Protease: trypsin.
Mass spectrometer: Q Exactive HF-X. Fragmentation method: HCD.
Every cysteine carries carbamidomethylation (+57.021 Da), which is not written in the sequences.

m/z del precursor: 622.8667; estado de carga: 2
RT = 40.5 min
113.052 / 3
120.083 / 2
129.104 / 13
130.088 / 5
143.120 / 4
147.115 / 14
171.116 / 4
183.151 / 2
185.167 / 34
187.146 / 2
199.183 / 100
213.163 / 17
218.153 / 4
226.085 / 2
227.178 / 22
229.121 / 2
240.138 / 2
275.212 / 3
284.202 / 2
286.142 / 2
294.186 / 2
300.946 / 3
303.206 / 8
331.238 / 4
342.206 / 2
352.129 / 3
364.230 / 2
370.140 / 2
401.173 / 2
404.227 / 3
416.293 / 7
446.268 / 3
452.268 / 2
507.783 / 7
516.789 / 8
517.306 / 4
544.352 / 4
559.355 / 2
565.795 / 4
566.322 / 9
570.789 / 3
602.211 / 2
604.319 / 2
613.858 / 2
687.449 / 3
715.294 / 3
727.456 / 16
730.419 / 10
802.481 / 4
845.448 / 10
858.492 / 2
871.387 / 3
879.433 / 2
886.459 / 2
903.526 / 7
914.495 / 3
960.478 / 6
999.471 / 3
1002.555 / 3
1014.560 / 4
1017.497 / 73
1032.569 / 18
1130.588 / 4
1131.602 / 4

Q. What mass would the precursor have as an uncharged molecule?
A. Mass (neutral) 1243.719 Da, computed as (m/z − 1.00728) × 2.

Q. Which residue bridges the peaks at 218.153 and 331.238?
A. The step is 113.085; leucine or isoleucine (L/I) has residue mass 113.084 and matches it.

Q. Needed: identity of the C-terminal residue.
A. Lysine, written K.

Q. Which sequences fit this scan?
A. LVETDKIDLAK, 0.99

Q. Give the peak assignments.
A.
  129.104 y1-H2O
  130.088 y1-NH3
  147.115 y1
  185.167 a2
  213.163 b2
  218.153 y2
  331.238 y3
  342.206 b3
  446.268 y4
  452.268 y8++
  507.783 y9-H2O++
  516.789 y9++
  559.355 y5
  566.322 y10++
  613.858 p-H2O++
  687.449 y6
  802.481 y7
  903.526 y8
  914.495 b8
  1014.560 y9-H2O
  1032.569 y9

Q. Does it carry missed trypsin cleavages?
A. 1 in total, after K6.